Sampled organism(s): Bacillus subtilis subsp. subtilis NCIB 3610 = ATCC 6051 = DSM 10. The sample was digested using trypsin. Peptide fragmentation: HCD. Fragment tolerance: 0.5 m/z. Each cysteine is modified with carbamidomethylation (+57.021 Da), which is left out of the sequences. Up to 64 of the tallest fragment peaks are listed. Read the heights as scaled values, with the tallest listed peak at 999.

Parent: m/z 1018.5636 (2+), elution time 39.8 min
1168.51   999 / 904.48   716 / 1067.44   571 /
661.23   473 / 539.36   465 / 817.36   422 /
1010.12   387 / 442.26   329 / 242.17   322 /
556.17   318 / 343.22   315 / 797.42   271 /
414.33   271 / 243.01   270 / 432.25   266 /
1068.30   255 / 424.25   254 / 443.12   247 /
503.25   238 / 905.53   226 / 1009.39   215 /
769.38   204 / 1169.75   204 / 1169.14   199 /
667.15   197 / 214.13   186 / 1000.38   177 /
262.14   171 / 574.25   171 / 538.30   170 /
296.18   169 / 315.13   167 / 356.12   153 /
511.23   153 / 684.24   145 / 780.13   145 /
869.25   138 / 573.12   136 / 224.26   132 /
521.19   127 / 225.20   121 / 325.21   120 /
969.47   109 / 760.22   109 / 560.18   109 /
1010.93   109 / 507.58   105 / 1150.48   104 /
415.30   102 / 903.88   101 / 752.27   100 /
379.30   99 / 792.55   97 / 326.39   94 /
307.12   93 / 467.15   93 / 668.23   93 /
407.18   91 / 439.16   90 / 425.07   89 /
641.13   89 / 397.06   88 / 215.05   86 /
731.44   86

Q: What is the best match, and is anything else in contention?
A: KLTVNQLATYSGVSAAGISR
Confidence in the match: confident, 99%

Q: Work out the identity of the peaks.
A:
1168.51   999 y12 / 904.48   716 y10 / 1067.44   571 y11 /
661.23   473 y7 / 539.36   465 b5-NH3 / 817.36   422 y9 /
1010.12   387 unknown / 442.26   329 b4 / 242.17   322 b2 /
556.17   318 b5 / 343.22   315 b3 / 797.42   271 b7 /
414.33   271 unknown / 243.01   270 unknown / 432.25   266 y4 /
1068.30   255 y11+i / 424.25   254 b4-H2O / 443.12   247 unknown /
503.25   238 y5 / 905.53   226 y10+i / 1009.39   215 precursor-H2O^2 /
769.38   204 a7 / 1169.75   204 unknown / 1169.14   199 unknown /
667.15   197 unknown / 214.13   186 a2 / 1000.38   177 unknown /
262.14   171 y2 / 574.25   171 y6 / 538.30   170 b5-H2O /
296.18   169 unknown / 315.13   167 a3 / 356.12   153 unknown /
511.23   153 unknown / 684.24   145 b6 / 780.13   145 unknown /
869.25   138 unknown / 573.12   136 unknown / 224.26   132 unknown /
521.19   127 unknown / 225.20   121 unknown / 325.21   120 b3-H2O /
969.47   109 b9 / 760.22   109 unknown / 560.18   109 unknown /
1010.93   109 unknown / 507.58   105 unknown / 1150.48   104 unknown /
415.30   102 unknown / 903.88   101 unknown / 752.27   100 unknown /
379.30   99 unknown / 792.55   97 unknown / 326.39   94 unknown /
307.12   93 unknown / 467.15   93 unknown / 668.23   93 unknown /
407.18   91 unknown / 439.16   90 unknown / 425.07   89 b4-H2O+i /
641.13   89 unknown / 397.06   88 unknown / 215.05   86 unknown /
731.44   86 unknown

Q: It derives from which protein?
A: HTH-type transcriptional repressor RghR (rghR, O32236), residues 16 to 35.

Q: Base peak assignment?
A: The ion y12 accounts for m/z 1168.51: the last 12 residues (TYSGVSAAGISR), charge 1+.

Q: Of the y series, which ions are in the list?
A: y2, y4, y5, y6, y7, y9, y10, y11 and y12.